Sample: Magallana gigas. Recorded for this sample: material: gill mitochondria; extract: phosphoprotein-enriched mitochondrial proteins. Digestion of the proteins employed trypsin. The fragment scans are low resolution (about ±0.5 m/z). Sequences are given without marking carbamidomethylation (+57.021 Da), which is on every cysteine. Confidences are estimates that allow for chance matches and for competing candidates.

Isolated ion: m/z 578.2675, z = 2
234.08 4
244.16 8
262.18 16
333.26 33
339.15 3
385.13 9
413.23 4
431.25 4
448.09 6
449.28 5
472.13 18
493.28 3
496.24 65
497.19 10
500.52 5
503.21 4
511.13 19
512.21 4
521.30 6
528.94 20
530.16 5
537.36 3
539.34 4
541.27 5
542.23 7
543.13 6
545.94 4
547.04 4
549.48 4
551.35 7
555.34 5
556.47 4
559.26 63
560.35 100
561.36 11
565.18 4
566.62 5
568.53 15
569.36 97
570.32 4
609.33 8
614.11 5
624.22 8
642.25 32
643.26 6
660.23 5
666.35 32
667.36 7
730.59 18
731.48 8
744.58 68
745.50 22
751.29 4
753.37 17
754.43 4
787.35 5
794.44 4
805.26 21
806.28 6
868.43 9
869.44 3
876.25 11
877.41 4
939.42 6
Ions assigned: {"y2-H2O": 244.16, "y2": 262.18, "y3": 333.26, "b4-H2O": 385.13, "b5-H2O": 472.13, "y4": 496.24, "y4 isotope": 497.19, "precursor-H2O++": 569.36, "y5": 609.33, "b7-H2O": 642.25, "b7-H2O isotope": 643.26, "b7": 660.23, "y6": 666.35, "y6 isotope": 667.36, "y7": 753.37, "y7 isotope": 754.43, "b8-H2O": 805.26, "b8-H2O isotope": 806.28, "y8": 868.43, "y8 isotope": 869.44, "y9": 939.42}
Assignment: ESADSGLYASR 99%
Monoisotopic mass: 1154.5204 Da | Precursor mass error: +0.1 ppm | Matched intensity: 45% | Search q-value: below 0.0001 | Species: Magallana gigas | Measured neutral mass: 1154.520 Da | Residues whose order the peaks leave open: E1-S2, S10-R11